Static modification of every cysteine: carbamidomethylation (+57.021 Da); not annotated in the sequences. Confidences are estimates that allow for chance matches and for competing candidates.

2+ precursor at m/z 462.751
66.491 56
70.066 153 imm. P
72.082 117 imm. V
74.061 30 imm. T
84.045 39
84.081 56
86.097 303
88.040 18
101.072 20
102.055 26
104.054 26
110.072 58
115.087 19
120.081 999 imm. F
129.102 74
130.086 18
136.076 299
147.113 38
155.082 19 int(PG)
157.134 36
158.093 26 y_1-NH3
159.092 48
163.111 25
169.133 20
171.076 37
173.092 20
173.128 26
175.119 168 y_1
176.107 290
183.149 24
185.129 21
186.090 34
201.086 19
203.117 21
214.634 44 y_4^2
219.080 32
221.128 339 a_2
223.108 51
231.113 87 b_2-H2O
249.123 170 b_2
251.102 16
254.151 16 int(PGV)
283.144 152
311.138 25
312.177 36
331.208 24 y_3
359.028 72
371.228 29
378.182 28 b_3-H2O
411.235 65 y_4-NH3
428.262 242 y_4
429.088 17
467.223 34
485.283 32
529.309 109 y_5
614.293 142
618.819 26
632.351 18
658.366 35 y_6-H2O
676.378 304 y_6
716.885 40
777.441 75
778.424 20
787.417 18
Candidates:
1. FTFTPGVR, confident
Modified residues: none
Molecular formula: C44H65N11O11
Explained intensity: 54%
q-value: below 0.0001
From protein: TonB family protein (MXAN_0821, Q1DE39)
Measured neutral mass: 923.487 Da

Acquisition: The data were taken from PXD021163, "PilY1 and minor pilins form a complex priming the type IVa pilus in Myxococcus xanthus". The specimen is from Myxococcus xanthus DK 1622. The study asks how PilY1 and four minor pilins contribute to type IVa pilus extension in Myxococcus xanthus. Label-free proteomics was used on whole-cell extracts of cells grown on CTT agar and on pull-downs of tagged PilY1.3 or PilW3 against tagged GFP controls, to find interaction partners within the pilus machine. The sample: strain: DK1622 derivative. The protease used was trypsin. Data acquired on Q Exactive.